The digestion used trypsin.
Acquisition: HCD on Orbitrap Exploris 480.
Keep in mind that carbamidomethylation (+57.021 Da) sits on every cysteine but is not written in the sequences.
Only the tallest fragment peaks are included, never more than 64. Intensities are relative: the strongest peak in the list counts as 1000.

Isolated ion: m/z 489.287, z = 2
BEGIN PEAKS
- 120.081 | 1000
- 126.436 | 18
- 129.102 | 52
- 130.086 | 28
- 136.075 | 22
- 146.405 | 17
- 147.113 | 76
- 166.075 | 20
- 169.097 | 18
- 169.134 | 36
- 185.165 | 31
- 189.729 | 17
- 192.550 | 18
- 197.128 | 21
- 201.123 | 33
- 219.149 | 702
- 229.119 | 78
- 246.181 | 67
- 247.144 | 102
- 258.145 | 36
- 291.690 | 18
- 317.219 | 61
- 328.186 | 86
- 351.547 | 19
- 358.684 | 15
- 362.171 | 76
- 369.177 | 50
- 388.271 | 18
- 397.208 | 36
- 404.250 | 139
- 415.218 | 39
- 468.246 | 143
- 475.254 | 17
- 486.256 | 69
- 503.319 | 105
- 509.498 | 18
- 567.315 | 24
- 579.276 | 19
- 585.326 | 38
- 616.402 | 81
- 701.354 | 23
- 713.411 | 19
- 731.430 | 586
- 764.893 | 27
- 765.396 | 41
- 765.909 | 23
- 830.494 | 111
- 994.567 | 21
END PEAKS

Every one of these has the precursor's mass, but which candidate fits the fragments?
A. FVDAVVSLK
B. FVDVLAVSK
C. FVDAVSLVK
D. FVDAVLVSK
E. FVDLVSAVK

E = FVDLVSAVK. Compare the matched b and y ions: 6 for A, 7 for B, 7 for C, 6 for D and 11 for E.

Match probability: 99%
Interpreted peaks: immonium F at 120.08; y1-H2O at 129.10; y1-NH3 at 130.09; y1 at 147.11; DL-CO internal at 201.12; a2 at 219.15; DL internal at 229.12; y2 at 246.18; b2 at 247.14; VSA internal at 258.15; y3 at 317.22; VDL internal at 328.19; b3 at 362.17; y4 at 404.25; DLVS internal at 415.22; b4 at 475.25; y5 at 503.32; y6 at 616.40; y7 at 731.43; y8 at 830.49